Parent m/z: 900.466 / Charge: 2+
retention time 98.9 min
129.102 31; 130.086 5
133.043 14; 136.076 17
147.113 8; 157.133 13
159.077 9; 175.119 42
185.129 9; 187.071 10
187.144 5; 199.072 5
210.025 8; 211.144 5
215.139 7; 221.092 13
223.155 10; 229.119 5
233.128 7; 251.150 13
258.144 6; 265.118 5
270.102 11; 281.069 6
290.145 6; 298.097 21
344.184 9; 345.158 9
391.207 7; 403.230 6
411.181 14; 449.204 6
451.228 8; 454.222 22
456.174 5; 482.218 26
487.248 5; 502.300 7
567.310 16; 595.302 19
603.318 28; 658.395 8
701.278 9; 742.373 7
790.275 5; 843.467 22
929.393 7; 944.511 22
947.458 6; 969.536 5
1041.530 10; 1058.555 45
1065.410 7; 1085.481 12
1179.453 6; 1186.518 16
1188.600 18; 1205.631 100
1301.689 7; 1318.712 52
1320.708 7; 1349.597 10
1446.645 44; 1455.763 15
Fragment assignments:
133.043 C(cam) immonium
157.133 a2
159.077 TG internal
175.119 y1
185.129 b2
223.155 HL-CO internal
229.119 ID internal
251.150 HL internal
270.102 C(cam)H-CO internal
290.145 y2
298.097 C(cam)H internal
345.158 b3
403.230 y3
411.181 LC(cam)H internal
454.222 a4
482.218 b4
502.300 y4
567.310 a5
595.302 b5
603.318 y11^2+
658.395 y6
742.373 b6
843.467 y8
944.511 y9
1041.530 y10-NH3
1058.555 y10
1188.600 y11-NH3
1205.631 y11
1301.689 y12-NH3
1318.712 y12
1455.763 y13
Interpretation: ALC(cam)HLFNTGQGVVIDR
Posterior probability: 99%
Mods: carbamidomethylation on C3 | Calculated mass: 1798.9148 Da | Matched intensity: 66% | Cleavages seen: 12 of 15 | Protein match: Putative nadh-ubiquinone oxidoreductase 42 kD subunit (G4VN60) | Residues: 165-180 | Taxon: Schistosoma mansoni | Observed mass: 1798.917 Da

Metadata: Sample: Schistosoma mansoni. Sample conditions: material: male head; time: adult, 45 days after mouse infection; sex: male. Proteins were cut into peptides with trypsin.